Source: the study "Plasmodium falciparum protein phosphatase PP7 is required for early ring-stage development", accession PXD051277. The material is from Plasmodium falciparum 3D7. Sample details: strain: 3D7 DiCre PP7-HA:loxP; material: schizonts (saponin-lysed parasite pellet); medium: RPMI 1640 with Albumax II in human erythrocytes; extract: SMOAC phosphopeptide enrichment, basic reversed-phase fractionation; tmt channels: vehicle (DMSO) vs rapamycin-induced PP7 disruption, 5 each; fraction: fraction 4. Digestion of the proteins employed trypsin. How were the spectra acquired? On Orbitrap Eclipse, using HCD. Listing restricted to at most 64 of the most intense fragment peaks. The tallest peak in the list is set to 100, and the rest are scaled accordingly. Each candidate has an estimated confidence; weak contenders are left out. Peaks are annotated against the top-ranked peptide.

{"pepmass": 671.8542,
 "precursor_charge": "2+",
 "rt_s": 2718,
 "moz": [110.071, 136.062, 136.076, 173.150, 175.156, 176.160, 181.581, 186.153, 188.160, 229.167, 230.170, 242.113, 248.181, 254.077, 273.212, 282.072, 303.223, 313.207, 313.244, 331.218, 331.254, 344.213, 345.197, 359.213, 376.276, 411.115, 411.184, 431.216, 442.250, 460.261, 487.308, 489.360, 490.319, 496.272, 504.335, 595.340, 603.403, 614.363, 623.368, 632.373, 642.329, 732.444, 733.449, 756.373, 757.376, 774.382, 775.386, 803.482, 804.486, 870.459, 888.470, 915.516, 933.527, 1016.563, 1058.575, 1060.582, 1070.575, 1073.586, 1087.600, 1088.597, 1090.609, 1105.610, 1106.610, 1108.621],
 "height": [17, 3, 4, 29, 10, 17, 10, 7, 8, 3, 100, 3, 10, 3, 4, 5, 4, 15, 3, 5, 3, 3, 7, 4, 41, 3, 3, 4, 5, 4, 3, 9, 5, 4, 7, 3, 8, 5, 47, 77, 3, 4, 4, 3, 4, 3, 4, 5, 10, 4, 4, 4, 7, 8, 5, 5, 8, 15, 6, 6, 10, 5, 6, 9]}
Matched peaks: 376.276 is y1+, 489.360 is y2+, 603.403 is y3+, 732.444 is y4+, 803.482 is y5+, 411.184 is b1+, 442.250 is b2-H3PO4+, 642.329 is b4-H3PO4+, 756.373 is b5-H3PO4+, 230.170 is tag ion
Interpretation: [TMT6plex]-T[Phospho]EAENIK[TMT6plex] - 90%
Modified residues: a TMT 6/10/11-plex tag on the N-terminus, phosphorylation on T1 and a TMT 6/10/11-plex tag on K7
Elemental formula: C49[13C]8H98N11[15N]2O21P
Calculated monoisotopic mass: 1341.6947 Da
Matched intensity: 28%
Cleavages seen: 6 of 6
Protein match: Nuclear segregation protein (PF3D7_0617200, C6KT13)
Protein's organism: Plasmodium falciparum
Measured neutral mass: 1341.694 Da